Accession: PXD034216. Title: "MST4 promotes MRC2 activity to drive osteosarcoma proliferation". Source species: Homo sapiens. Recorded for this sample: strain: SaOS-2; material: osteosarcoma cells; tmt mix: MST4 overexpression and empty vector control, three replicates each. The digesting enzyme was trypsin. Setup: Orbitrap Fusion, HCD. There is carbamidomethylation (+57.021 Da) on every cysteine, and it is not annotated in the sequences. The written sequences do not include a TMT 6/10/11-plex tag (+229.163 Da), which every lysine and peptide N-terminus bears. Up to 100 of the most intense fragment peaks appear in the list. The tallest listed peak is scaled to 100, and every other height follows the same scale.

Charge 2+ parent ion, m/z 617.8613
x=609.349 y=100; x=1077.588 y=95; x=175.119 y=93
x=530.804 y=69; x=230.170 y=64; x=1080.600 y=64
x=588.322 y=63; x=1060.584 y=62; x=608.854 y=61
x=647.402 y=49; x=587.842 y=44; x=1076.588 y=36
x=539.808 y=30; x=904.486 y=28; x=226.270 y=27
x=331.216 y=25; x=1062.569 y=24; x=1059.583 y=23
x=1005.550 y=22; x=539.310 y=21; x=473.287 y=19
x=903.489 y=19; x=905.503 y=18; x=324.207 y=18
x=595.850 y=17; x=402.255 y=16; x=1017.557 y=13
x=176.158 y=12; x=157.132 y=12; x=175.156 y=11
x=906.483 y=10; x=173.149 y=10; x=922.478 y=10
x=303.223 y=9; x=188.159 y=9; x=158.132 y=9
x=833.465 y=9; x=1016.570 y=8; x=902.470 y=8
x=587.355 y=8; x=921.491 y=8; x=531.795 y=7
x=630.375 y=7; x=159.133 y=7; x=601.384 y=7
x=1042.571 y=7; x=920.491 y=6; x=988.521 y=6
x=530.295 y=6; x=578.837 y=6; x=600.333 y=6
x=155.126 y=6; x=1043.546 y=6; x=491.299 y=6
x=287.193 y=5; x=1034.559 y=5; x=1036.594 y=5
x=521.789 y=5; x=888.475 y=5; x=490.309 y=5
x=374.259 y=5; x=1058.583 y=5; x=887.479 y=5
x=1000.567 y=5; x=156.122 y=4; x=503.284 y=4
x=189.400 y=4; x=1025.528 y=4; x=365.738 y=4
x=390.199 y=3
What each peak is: y1 +R (175.119), y3 +KD (647.402), y5 +AD (833.465), b1 +T (331.216), b2 +A (402.255), b3 +A (473.287), b4 +D (588.322), b6++ +KD (530.804), y3-NH3 (630.375), y6-NH3 (887.479), a1 (303.223), a2 (374.259), p-H2O++ (608.854), p-NH3++ (609.349), whole tag (230.170), y6-NH3 isotope (888.475)
ID: TAADKDR
How sure: favoured
Neutral mass: 1233.708 Da